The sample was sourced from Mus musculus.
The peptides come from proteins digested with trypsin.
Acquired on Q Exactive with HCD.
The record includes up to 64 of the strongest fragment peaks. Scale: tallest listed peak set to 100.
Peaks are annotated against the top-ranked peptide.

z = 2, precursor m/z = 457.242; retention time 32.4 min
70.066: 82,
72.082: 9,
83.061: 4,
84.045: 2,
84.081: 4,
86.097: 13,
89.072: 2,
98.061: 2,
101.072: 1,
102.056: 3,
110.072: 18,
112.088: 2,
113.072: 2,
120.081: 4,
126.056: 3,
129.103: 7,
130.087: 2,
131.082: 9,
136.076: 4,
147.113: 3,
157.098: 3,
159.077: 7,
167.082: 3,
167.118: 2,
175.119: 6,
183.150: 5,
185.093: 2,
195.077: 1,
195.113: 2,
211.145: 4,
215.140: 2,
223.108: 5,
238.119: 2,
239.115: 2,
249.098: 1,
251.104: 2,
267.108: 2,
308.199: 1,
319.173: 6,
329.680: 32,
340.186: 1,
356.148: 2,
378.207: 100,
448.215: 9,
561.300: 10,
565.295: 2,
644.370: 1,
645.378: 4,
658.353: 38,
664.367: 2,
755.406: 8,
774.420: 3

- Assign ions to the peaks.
  y1 +R = 175.119, y3 +GS = 319.173, y4 +E = 448.215, y5 +L = 561.300, y6 +P = 658.353, y6++ = 329.680, y7 +P = 755.406, y7++ = 378.207, b2 +AS = 159.077, b3-H2O = 238.119, a2 = 131.082, SP-CO internal = 157.098, SP-H2O internal = 167.082, PP-CO internal = 167.118, PL-CO internal = 183.150, SP internal = 185.093, PP internal = 195.113, PL internal = 211.145, PPL internal = 308.199, PLE internal = 340.186, imm P = 70.066, imm E-H2O = 84.045, imm L/I = 86.097, imm E = 102.056, imm R-NH3 = 112.088

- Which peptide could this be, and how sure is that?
  1. ASPPLEGSR (very strong, 99%)

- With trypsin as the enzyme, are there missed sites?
  Missed cleavages: none.

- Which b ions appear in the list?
  b2.

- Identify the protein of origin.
  Epoxide hydrolase 1 (Ephx1, Q9D379), residues 72 to 80.

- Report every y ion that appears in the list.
  y1, y3, y4, y5, y6 and y7.